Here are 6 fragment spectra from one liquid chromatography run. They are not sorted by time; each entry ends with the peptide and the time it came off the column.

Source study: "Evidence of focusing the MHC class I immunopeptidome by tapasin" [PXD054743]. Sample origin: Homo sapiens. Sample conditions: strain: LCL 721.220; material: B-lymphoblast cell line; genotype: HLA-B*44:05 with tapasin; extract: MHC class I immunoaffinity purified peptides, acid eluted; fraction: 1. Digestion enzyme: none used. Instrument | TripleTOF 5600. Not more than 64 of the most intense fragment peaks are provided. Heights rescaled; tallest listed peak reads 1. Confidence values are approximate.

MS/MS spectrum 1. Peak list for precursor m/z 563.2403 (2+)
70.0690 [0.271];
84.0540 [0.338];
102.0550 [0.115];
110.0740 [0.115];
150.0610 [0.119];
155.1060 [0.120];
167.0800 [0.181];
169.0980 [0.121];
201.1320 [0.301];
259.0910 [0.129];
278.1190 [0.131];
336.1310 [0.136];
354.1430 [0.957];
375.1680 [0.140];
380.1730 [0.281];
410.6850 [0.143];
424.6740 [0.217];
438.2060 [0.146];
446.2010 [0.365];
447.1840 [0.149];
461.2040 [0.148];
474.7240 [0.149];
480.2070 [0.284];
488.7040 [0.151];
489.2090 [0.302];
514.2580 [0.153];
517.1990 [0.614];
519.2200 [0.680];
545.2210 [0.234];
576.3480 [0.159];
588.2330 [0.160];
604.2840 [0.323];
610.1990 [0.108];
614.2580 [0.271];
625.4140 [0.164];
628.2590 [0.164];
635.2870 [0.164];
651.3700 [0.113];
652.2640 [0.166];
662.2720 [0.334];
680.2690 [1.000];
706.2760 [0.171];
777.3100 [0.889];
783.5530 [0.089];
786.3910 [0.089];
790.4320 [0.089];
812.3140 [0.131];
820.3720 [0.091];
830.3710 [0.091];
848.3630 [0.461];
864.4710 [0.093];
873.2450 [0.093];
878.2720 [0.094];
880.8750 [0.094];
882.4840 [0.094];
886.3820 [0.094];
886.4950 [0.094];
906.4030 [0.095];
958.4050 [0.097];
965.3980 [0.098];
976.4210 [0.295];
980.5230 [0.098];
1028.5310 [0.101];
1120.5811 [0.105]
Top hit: SEHYYPAQM
Confidence: confident
Assignments:
- 102.0550: imm(E)
- 110.0740: imm(H)
- 150.0610: y1
- 169.0980: int. PA
- 278.1190: y2
- 336.1310: b3-H2O
- 354.1430: b3
- 424.6740: b7++
- 446.2010: y4
- 480.2070: b8-NH3++
- 488.7040: b8++
- 489.2090: a4
- 517.1990: b4
- 680.2690: b5
- 777.3100: b6
- 848.3630: b7
- 958.4050: b8-H2O
- 976.4210: b8
Elution time: 33.3 minutes

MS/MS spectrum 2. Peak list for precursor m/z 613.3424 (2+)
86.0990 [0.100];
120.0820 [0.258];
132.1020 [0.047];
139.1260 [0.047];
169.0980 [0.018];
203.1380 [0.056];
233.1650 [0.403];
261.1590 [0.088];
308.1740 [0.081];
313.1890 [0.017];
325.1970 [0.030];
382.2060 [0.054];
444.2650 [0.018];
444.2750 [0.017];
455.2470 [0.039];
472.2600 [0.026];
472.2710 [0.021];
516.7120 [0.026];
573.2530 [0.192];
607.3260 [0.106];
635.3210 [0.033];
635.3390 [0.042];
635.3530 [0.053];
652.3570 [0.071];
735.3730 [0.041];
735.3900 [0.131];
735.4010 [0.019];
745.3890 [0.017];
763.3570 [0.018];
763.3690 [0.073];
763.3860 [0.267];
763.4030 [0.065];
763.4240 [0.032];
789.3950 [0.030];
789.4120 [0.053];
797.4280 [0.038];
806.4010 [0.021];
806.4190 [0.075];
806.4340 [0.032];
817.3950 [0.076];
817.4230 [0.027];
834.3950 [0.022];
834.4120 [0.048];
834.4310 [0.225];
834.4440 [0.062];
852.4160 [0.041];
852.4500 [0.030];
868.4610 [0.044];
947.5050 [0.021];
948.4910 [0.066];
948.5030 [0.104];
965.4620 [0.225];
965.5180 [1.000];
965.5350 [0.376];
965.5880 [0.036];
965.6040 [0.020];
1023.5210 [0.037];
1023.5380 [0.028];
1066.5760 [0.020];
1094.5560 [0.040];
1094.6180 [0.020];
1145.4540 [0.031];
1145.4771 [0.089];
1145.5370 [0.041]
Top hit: FLPARFYQAL
Confidence: confident
Assignments:
- 120.0820: imm(F)
- 132.1020: y1
- 203.1380: y2
- 233.1650: a2
- 261.1590: b2
- 325.1970: int. PAR
- 763.3860: int. PARFYQ
- 797.4280: y6
- 868.4610: y7
- 948.4910: y8-NH3
- 965.5180: y8
- 1023.5380: b8
Elution time: 55.9 minutes

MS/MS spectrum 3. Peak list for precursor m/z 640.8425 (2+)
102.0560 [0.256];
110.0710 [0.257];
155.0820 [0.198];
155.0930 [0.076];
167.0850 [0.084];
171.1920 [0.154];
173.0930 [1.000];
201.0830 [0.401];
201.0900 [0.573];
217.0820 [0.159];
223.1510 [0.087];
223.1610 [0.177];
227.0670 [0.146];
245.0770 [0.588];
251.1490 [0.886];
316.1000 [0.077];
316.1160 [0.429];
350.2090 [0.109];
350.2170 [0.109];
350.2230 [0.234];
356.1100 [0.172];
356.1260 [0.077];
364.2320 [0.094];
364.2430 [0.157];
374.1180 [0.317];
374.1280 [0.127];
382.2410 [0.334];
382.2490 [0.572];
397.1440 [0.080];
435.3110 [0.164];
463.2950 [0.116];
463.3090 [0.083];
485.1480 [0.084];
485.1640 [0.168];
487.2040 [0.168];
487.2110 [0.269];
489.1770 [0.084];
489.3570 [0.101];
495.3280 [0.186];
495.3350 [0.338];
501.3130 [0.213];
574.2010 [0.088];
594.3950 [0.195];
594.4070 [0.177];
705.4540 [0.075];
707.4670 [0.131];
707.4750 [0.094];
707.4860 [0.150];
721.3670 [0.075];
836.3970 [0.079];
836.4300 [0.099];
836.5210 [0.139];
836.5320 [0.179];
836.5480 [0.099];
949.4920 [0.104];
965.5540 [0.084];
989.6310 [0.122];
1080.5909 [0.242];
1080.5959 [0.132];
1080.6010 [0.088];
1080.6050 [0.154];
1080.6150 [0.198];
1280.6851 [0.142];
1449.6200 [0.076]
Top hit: AEDEELVLHLL
Confidence: confident
Assignments:
- 102.0560: imm(E)
- 110.0710: imm(H)
- 173.0930: a2
- 201.0900: b2
- 316.1160: b3
- 350.2170: int. VLH
- 356.1100: int. EDE-H2O
- 364.2320: y3-H2O
- 374.1180: int. EDE
- 382.2410: y3
- 487.2040: int. DEEL
- 495.3280: y4
- 574.2010: b5
- 594.3950: y5
- 707.4860: y6
- 836.5210: y7
- 965.5540: y8
- 1080.5959: y9
Elution time: 64.3 minutes

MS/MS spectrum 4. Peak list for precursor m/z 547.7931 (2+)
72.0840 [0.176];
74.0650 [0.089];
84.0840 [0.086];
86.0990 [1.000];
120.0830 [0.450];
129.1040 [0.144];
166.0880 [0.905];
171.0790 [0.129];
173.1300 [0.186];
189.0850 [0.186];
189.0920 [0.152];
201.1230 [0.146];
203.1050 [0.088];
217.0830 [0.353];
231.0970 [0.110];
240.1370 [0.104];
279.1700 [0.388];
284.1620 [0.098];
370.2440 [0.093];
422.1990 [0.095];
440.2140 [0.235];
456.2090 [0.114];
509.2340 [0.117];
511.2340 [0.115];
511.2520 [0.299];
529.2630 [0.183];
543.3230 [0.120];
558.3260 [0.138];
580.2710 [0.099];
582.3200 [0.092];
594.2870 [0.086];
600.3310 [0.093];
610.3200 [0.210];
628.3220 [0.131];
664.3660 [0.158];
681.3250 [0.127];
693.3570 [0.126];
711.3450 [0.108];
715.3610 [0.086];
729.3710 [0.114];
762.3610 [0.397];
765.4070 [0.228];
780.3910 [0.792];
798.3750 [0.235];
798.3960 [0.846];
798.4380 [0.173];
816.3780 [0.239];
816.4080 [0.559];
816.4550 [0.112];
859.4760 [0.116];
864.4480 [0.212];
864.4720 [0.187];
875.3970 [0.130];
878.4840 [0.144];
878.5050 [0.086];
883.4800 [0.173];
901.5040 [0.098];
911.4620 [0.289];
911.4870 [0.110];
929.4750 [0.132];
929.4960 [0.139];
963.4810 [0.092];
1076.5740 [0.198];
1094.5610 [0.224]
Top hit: EEKAAVTSLF
Confidence: confident
Assignments:
- 86.0990: imm(L/I)
- 120.0830: imm(F)
- 166.0880: y1
- 173.1300: int. VT-CO
- 189.0850: int. TS
- 201.1230: int. VT
- 231.0970: a2
- 279.1700: y2
- 370.2440: int. KAAV
- 440.2140: b4-H2O
- 511.2520: b5-H2O
- 529.2630: b5
- 600.3310: a6
- 610.3200: b6-H2O
- 628.3220: b6
- 729.3710: b7
- 798.3960: b8-H2O
- 816.4080: b8
- 901.5040: a9
- 911.4870: b9-H2O
- 929.4960: b9
Elution time: 45.4 minutes

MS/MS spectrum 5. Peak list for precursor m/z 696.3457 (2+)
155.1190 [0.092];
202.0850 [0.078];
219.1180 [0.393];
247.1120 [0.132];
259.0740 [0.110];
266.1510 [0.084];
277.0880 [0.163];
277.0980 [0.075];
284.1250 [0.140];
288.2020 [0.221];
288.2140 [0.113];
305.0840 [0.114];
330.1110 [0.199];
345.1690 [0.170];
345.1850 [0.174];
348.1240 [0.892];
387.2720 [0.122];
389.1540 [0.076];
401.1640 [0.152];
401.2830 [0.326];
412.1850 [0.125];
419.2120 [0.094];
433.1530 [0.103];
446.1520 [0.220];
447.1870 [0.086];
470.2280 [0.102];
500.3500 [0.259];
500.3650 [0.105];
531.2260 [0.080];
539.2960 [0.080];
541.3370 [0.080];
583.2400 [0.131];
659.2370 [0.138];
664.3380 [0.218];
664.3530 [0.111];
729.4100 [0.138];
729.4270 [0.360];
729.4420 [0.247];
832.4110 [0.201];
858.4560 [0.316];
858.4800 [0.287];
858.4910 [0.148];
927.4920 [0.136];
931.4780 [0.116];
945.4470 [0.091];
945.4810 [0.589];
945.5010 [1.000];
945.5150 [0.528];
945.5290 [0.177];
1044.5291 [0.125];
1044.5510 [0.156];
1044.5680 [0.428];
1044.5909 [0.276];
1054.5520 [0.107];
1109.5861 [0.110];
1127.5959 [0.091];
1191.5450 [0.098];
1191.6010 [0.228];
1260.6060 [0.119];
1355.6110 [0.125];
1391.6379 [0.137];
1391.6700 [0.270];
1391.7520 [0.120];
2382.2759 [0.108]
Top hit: AEM[Oxidation]VSENDVIRL
Confidence: confident
Assignments:
- 284.1250: b3-CH4SO
- 288.2020: y2
- 330.1110: b3-H2O
- 348.1240: b3
- 401.2830: y3
- 446.1520: int. SEND
- 447.1870: b4
- 500.3500: y4
- 729.4270: y6
- 858.4560: y7
- 927.4920: y8-H2O
- 945.5010: y8
- 1044.5680: y9
- 1127.5959: y10-CH4SO
- 1191.6010: y10
- 1260.6060: b11
Elution time: 44.0 minutes

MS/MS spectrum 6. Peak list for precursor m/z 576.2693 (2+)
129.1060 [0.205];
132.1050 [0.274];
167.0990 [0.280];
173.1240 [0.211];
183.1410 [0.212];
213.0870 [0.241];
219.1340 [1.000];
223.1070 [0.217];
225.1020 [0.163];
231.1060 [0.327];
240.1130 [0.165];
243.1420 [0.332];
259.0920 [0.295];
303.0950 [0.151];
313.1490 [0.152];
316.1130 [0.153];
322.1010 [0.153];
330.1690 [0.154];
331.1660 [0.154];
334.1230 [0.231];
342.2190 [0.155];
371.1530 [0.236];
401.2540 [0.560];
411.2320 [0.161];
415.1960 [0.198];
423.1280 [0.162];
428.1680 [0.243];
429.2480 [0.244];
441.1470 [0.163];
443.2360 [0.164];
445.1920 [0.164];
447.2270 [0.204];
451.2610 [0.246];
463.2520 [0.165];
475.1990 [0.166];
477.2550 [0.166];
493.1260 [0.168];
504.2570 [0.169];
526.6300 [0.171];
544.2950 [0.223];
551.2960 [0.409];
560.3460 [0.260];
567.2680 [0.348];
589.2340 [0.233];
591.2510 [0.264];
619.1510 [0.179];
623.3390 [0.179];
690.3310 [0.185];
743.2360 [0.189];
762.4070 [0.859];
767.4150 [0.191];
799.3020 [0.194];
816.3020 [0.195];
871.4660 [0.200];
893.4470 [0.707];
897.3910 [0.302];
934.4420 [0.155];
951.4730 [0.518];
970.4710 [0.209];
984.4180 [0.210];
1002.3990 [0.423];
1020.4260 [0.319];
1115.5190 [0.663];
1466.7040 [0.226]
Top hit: EEMDSNKVSL
Confidence: confident
Assignments:
- 132.1050: y1
- 219.1340: y2
- 259.0920: b2
- 342.2190: int. NKV
- 429.2480: int. SNKV
- 447.2270: y8++
- 560.3460: y5
- 567.2680: parent-H2O++
- 762.4070: y7
- 893.4470: y8
- 1020.4260: b9
Elution time: 33.4 minutes